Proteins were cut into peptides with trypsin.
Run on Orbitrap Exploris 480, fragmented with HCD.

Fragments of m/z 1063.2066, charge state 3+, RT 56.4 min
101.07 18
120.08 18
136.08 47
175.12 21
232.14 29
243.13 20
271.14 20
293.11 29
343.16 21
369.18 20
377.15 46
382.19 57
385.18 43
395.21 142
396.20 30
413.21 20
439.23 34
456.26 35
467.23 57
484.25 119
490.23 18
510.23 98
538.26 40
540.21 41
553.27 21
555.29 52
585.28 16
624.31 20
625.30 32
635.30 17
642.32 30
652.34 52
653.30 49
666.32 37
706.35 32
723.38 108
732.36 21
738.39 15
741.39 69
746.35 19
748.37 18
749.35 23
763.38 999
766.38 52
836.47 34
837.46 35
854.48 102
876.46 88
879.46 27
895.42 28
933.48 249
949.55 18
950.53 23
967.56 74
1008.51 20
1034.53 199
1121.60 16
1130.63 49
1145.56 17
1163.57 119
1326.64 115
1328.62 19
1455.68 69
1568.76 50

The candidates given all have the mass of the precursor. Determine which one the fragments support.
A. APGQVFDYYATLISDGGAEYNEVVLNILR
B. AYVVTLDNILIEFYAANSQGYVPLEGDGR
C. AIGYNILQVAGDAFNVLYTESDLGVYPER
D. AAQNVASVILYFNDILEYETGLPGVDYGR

Best fit: D
A count of matched b and y ions gives 2 for A, 3 for B, 1 for C and 23 for D.

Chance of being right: 0.99
Peaks accounted for: 763.38 is y7, 933.48 is y9, 1034.53 is y10, 395.21 is y3, 1163.57 is y11, 484.25 is b5, 1326.64 is y12, 723.38 is b8-H2O, 854.48 is b9, 510.23 is y4, 876.46 is y8, 967.56 is b10, 1455.68 is y13, 741.39 is b8, 382.19 is y7++, 467.23 is b5-NH3, 555.29 is b6, 1568.76 is y14, 1130.63 is b11, 136.08 is imm Y, 377.15 is internal FND, 385.18 is b4, 540.21 is internal YFND, 538.26 is b6-NH3, 666.32 is y6, 456.26 is a5, 837.46 is b9-NH3, 836.47 is b9-H2O, 625.30 is b7-NH3, 642.32 is b7, 232.14 is y2, 293.11 is internal EY, 950.53 is b10-NH3, 343.16 is internal NDI, 175.12 is y1, 243.13 is internal LE, 624.31 is b7-H2O, 369.18 is internal PGVD, 271.14 is b3, 413.21 is internal AQNV, 746.35 is y7-NH3, 490.23 is internal FNDI, 101.07 is imm Q, 949.55 is b10-H2O, 120.08 is imm F, 1145.56 is y11-H2O